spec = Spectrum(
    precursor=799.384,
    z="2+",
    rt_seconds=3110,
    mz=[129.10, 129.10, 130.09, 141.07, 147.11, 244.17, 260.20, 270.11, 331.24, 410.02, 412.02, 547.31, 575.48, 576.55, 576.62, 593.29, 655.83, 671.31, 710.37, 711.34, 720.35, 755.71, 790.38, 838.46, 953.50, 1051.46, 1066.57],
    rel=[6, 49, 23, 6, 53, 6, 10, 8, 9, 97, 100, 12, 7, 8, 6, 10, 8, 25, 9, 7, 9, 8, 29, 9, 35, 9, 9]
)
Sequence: GTEDELDKYSEALK (high)
Modified residues: none; Molecular formula: C68H108N16O28; Intensity explained: 52%; Cleavages seen: 10 of 13; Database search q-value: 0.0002; Measured neutral mass: 1596.753 Da; Residues whose order the peaks leave open: G1-T2, D4-E5, S10-E11
Ion assignments:
- y1, 147.11
- y2, 260.20
- y3, 331.24
- y5, 547.31
- y6, 710.37
- y7, 838.46
- y8, 953.50
- y9, 1066.57
- y11^2, 655.83
- y12^2, 720.35
- b9, 1051.46
- y1-H2O, 129.10
- y1-NH3, 130.09
- y12-H2O^2, 711.34
- b2-H2O, 141.07
- b3-H2O, 270.11
- precursor-H2O^2, 790.38

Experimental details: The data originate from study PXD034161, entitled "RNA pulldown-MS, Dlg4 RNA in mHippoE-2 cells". This one is from Mus musculus. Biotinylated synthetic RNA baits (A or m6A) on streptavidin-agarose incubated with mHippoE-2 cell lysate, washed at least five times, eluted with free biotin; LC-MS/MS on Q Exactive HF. The sample: strain: mHippoE-2; material: hippocampal cell line lysate; extract: RNA pulldown, streptavidin-agarose, biotin elution. Digestion of the proteins employed trypsin. Tandem mass spectra were obtained on Q Exactive HF.